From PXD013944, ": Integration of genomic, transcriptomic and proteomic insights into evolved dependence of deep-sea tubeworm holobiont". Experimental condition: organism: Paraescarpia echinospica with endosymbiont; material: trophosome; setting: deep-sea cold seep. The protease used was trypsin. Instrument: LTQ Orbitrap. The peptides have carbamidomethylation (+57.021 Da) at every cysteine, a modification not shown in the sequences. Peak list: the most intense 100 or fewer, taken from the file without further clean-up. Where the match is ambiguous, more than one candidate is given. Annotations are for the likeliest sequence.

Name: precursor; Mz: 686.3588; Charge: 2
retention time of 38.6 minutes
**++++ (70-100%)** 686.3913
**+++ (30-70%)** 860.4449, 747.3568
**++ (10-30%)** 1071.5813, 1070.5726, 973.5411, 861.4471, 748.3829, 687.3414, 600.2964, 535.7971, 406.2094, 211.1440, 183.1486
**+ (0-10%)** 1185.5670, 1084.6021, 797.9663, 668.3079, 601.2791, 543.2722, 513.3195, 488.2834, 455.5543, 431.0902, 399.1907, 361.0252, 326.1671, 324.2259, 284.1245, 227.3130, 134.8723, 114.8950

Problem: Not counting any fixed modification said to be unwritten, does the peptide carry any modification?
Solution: Nope.

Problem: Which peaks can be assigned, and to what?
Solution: 406.2094 y3, 543.2722 y4, 600.2964 y5, 747.3568 y6, 860.4449 y7, 973.5411 y8, 1070.5726 y9, 535.7971 y9++, 399.1907 b4, 284.1245 b3-H2O, 183.1486 internal PI-CO, 211.1440 internal PI, 861.4471 y7 M+1, 1071.5813 y9 M+1

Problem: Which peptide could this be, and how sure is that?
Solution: VSDPIIFGHCVK
Certainty: secure, 99%

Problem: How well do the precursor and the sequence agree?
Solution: The theoretical m/z is 686.3581, which gives an error of +1.0 ppm.

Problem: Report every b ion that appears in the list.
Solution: b4.

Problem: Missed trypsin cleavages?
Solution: None.